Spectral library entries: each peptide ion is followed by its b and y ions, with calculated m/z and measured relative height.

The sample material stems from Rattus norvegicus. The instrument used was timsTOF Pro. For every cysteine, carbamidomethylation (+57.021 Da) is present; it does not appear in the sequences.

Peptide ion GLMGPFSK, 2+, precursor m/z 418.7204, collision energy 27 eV
234.14 768 y2
302.15 470 b3
381.21 227 y3
478.27 269 y4
535.29 596 y5
666.33 999 y6
779.41 260 y7

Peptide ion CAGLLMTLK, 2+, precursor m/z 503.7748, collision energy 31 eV
289.10 679 b3
361.24 703 y3
402.18 395 b4
492.29 641 y4
515.26 974 b5
605.37 999 y5
718.45 654 y6
775.47 506 y7
846.51 493 y8
860.44 518 b8

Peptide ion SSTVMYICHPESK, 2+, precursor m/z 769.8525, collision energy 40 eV
276.12 415 b3
375.19 886 b4
460.24 999 y4
506.23 465 b5
597.30 119 y5
669.29 302 b6
757.33 327 y6
870.41 502 y7
1033.48 722 y8
1079.46 157 b9
1164.52 980 y9
1263.59 132 y10
1305.56 75 b11

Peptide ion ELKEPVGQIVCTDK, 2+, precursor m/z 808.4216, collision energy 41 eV
262.14 999 y2
363.19 858 y3
500.27 652 b4
523.22 739 y4
597.32 760 b5
622.29 619 y5
696.39 597 b6
735.37 619 y6
863.43 217 y7
881.47 815 b8
920.45 988 y8
994.56 239 b9
1093.63 543 b10
1116.57 532 y10
1245.61 489 y11

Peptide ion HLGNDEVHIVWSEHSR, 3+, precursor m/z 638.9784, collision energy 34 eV
451.71 837 b8++
507.26 715 y8++
508.25 268 b9++
537.24 901 b5
557.79 999 b10++
575.79 512 y9++
615.28 398 y5
625.33 634 y10++
666.28 357 b6
689.85 666 y11++
765.35 901 b7
801.36 634 y6
889.43 853 y15++
900.43 414 y7
902.41 828 b8
1013.52 569 y8
1015.50 512 b9

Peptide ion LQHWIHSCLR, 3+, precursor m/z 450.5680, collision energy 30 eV
336.67 522 y5++
339.69 779 b5++
379.21 666 b3
451.74 424 b7++
535.27 447 y4
565.29 802 b4
618.81 628 y9++
672.32 999 y5
678.37 507 b5
785.41 939 y6
971.49 802 y7

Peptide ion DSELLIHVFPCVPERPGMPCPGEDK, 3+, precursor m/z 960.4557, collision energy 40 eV
445.19 505 b4
545.26 634 y5
558.28 827 b5
671.36 999 b6
907.49 483 b8
913.41 548 y16++
986.94 247 y17++
1087.45 601 y10
1105.00 784 y19++
1216.58 817 b21++

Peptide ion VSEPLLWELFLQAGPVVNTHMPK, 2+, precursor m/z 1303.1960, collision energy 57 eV
375.21 697 y3
512.26 999 y4
639.37 263 b6
727.36 519 y6
825.45 387 b7
1067.58 194 b9
1079.57 349 y10
1150.60 310 y11
1391.75 782 y13

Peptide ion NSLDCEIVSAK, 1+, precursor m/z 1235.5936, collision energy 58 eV
305.18 999 y3
404.25 539 y4
430.19 160 b4
517.33 489 y5
590.22 423 b5
646.38 379 y6
719.27 160 b6
806.41 627 y7
832.35 438 b7
931.42 394 b8
1018.45 401 b9
1089.49 262 b10
1121.55 314 y10